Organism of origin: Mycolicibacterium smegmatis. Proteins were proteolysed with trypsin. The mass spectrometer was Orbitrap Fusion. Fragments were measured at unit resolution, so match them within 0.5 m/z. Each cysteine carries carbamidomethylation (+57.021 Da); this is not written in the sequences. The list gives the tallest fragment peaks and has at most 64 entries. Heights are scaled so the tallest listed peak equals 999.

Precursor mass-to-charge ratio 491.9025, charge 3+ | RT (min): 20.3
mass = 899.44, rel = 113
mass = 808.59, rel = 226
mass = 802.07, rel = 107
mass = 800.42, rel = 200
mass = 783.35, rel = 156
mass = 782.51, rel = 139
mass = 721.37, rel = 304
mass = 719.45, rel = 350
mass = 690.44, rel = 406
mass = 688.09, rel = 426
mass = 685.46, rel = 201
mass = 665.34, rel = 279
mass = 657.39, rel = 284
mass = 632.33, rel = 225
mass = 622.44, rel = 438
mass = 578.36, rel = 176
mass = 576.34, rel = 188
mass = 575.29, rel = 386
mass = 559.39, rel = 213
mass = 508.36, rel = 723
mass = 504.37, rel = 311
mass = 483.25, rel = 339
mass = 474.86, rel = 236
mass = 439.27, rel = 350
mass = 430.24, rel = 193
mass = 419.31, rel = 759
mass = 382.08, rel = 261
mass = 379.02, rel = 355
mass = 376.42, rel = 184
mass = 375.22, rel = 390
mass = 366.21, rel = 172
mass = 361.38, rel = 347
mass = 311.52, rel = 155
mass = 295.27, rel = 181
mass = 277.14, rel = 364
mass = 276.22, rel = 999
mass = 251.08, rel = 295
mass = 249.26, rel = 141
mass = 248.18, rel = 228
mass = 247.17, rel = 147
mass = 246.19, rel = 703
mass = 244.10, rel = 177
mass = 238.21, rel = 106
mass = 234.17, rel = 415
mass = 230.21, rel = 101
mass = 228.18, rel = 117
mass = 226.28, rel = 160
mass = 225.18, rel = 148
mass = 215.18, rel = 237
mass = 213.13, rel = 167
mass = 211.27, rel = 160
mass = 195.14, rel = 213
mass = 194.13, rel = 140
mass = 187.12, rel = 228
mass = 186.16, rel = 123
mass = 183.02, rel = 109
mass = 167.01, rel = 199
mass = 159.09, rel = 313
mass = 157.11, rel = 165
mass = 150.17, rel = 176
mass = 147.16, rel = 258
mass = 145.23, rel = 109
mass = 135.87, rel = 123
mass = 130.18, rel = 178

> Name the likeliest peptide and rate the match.
VQERDGVDAEEAR, 0.99

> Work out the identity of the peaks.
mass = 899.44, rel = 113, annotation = b8
mass = 808.59, rel = 226, annotation = ?
mass = 802.07, rel = 107, annotation = ?
mass = 800.42, rel = 200, annotation = ?
mass = 783.35, rel = 156, annotation = ?
mass = 782.51, rel = 139, annotation = ?
mass = 721.37, rel = 304, annotation = ?
mass = 719.45, rel = 350, annotation = ?
mass = 690.44, rel = 406, annotation = y6
mass = 688.09, rel = 426, annotation = y12^2
mass = 685.46, rel = 201, annotation = b6
mass = 665.34, rel = 279, annotation = ?
mass = 657.39, rel = 284, annotation = ?
mass = 632.33, rel = 225, annotation = ?
mass = 622.44, rel = 438, annotation = ?
mass = 578.36, rel = 176, annotation = ?
mass = 576.34, rel = 188, annotation = y5 iso1
mass = 575.29, rel = 386, annotation = y5
mass = 559.39, rel = 213, annotation = y10^2
mass = 508.36, rel = 723, annotation = ?
mass = 504.37, rel = 311, annotation = y4
mass = 483.25, rel = 339, annotation = ?
mass = 474.86, rel = 236, annotation = ?
mass = 439.27, rel = 350, annotation = ?
mass = 430.24, rel = 193, annotation = ?
mass = 419.31, rel = 759, annotation = ?
mass = 382.08, rel = 261, annotation = ?
mass = 379.02, rel = 355, annotation = ?
mass = 376.42, rel = 184, annotation = ?
mass = 375.22, rel = 390, annotation = y3
mass = 366.21, rel = 172, annotation = ?
mass = 361.38, rel = 347, annotation = ?
mass = 311.52, rel = 155, annotation = ?
mass = 295.27, rel = 181, annotation = ?
mass = 277.14, rel = 364, annotation = ?
mass = 276.22, rel = 999, annotation = ?
mass = 251.08, rel = 295, annotation = ?
mass = 249.26, rel = 141, annotation = ?
mass = 248.18, rel = 228, annotation = ?
mass = 247.17, rel = 147, annotation = ?
mass = 246.19, rel = 703, annotation = y2
mass = 244.10, rel = 177, annotation = ?
mass = 238.21, rel = 106, annotation = ?
mass = 234.17, rel = 415, annotation = ?
mass = 230.21, rel = 101, annotation = ?
mass = 228.18, rel = 117, annotation = b2
mass = 226.28, rel = 160, annotation = ?
mass = 225.18, rel = 148, annotation = ?
mass = 215.18, rel = 237, annotation = ?
mass = 213.13, rel = 167, annotation = ?
mass = 211.27, rel = 160, annotation = ?
mass = 195.14, rel = 213, annotation = ?
mass = 194.13, rel = 140, annotation = ?
mass = 187.12, rel = 228, annotation = ?
mass = 186.16, rel = 123, annotation = ?
mass = 183.02, rel = 109, annotation = ?
mass = 167.01, rel = 199, annotation = ?
mass = 159.09, rel = 313, annotation = ?
mass = 157.11, rel = 165, annotation = y1-H2O
mass = 150.17, rel = 176, annotation = ?
mass = 147.16, rel = 258, annotation = ?
mass = 145.23, rel = 109, annotation = ?
mass = 135.87, rel = 123, annotation = ?
mass = 130.18, rel = 178, annotation = ?

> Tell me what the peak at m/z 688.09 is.
Identity of m/z 688.09: y12^2 - the last 12 residues (QERDGVDAEEAR), charge 2+.

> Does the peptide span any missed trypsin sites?
1, C-terminal to R4.